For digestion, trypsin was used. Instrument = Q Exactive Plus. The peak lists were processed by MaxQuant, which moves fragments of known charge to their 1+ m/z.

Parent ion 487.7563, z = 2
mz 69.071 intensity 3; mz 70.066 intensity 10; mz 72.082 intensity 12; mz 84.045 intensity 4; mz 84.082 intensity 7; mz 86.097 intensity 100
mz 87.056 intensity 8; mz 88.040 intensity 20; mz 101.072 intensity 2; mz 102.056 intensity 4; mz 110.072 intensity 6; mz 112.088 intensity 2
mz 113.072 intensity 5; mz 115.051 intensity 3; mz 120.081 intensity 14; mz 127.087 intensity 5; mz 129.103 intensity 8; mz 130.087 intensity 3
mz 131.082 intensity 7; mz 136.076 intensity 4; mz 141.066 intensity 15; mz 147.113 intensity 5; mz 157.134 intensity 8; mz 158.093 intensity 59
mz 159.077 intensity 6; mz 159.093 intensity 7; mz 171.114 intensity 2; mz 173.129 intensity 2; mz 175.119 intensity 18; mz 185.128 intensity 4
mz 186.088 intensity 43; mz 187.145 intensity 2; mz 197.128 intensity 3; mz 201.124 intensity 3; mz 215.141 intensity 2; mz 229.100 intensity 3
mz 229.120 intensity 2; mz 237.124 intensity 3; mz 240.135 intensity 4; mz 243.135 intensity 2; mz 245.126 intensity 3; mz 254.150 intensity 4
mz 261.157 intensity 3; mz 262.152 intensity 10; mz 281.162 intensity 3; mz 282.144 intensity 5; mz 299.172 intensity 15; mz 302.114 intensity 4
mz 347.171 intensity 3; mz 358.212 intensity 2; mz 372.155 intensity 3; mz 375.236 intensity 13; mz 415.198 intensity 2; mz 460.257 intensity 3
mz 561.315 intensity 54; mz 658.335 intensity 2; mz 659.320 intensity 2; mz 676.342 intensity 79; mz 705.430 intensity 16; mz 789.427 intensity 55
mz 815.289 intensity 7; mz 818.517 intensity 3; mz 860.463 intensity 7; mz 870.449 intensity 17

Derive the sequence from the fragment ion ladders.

For the precursor at m/z 487.7563 in charge state 2+, the neutral mass is 973.498 Da.

Stepping through the y ions from the C-terminus, beginning from water plus a proton (19.018):
y1 175.119: +156.101 = R
y2 262.152: +87.033 = S
y3 375.236: +113.084 = L/I
y4 561.315: +186.079 = W
y5 676.342: +115.027 = D
y6 789.427: +113.085 = L/I
y7 860.463: +71.036 = A
Delta (MH+ - last y): 114.04 = N

b series, read from the N-terminus, beginning at a proton (1.007):
b2 186.088: +185.081 = a gap that could be A + N, or G + Q
b3 299.172: +113.084 = L/I

The spectrum is assigned to NAIDWLSR, calculated mass 973.498 Da. Telling L from I takes more than these masses.

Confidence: secure
Assigned peaks: 86.097 immonium L/I; 87.056 a1; 88.040 immonium D; 112.088 immonium R-NH3; 157.134 int(AI-CO); 158.093 a2; 159.093 immonium W; 173.129 int(LS-CO); 175.119 y1; 185.128 int(AI); 186.088 b2; 201.124 int(LS); 229.120 int(ID); 245.126 y2-NH3; 262.152 y2; 281.162 y4++; 282.144 b3-NH3; 299.172 b3; 302.114 int(DW); 358.212 y3-NH3; 375.236 y3; 415.198 int(IDW); 561.315 y4; 658.335 y5-H2O; 659.320 y5-NH3; 676.342 y5; 789.427 y6; 860.463 y7